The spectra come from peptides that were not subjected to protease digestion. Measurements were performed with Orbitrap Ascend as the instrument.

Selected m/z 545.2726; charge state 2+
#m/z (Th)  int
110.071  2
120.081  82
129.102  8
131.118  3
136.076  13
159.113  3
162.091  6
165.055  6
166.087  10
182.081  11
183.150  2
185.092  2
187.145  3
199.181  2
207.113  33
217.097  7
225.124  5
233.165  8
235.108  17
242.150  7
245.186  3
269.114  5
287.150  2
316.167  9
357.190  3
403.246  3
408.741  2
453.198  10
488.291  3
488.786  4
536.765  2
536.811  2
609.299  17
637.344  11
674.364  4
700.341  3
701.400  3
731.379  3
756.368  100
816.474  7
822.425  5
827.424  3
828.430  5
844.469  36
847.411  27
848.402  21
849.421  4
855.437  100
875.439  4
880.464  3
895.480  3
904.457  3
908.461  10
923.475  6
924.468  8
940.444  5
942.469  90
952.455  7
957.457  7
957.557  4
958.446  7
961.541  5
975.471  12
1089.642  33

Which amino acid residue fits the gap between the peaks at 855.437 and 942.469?
The separation is 87.032, consistent with serine (S) at residue mass 87.032.

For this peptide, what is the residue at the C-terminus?
Y = tyrosine.

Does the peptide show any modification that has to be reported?
No, nothing to report.

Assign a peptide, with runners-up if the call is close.
FSVFRPSSY
Reliability: almost certain

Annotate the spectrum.
120.08 (imm F), 136.08 (imm Y), 182.08 (y1), 185.09 (internal PS), 207.11 (a2), 217.10 (b2-H2O), 235.11 (b2), 269.11 (y2), 316.17 (b3-H2O), 403.25 (internal VFR), 453.20 (y4), 609.30 (y5), 637.34 (b5), 756.37 (y6), 855.44 (y7), 880.46 (a8), 908.46 (b8), 942.47 (y8)

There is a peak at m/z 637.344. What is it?
For m/z 637.344, the assignment is b5: the first 5 residues (FSVFR), charge 1+.

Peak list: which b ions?
b2, b5 and b8.

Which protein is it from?
Mucin-2 (MUC2, Q02817), residues 482 to 490.